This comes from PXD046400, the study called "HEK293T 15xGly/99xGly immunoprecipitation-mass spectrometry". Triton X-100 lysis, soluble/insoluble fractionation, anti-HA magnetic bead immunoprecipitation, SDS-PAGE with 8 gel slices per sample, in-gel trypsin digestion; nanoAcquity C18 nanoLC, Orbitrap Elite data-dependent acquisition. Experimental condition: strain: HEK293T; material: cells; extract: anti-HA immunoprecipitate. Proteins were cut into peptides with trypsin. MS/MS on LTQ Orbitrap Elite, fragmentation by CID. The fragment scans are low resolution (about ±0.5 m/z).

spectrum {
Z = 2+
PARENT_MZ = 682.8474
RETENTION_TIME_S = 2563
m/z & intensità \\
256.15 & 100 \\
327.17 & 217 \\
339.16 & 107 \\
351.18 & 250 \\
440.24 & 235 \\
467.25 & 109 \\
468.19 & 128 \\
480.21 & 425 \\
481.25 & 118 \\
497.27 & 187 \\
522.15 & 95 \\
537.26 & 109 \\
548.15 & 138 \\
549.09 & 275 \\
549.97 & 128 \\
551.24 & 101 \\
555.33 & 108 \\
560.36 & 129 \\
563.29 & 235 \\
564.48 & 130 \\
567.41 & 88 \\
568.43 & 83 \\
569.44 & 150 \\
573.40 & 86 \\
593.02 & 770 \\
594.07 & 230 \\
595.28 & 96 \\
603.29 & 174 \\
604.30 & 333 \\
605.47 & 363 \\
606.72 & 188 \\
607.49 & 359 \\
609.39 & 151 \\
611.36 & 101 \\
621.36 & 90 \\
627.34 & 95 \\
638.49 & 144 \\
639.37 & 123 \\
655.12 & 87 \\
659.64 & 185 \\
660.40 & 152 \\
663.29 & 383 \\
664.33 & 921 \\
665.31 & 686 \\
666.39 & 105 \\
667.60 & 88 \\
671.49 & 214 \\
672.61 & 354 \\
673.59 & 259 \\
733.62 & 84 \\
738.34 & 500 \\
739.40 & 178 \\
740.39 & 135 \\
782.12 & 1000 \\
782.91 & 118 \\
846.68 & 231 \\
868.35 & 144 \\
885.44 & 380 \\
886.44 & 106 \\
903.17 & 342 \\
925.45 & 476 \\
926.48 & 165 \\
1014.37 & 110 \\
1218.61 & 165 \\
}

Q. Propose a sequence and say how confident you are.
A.
  (+42.01)-AAAALGQLFEGM(+15.99)K	99%

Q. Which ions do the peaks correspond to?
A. 256.15 b3, 327.17 b4, 351.18 y3, 440.24 b5, 480.21 y4, 481.25 y4 isotope, 497.27 b6, 555.33 y10^2, 627.34 y5, 738.34 b8, 739.40 b8 isotope, 740.39 y6, 868.35 y7, 885.44 b9, 886.44 b9 isotope, 925.45 y8, 926.48 y8 isotope, 1218.61 b12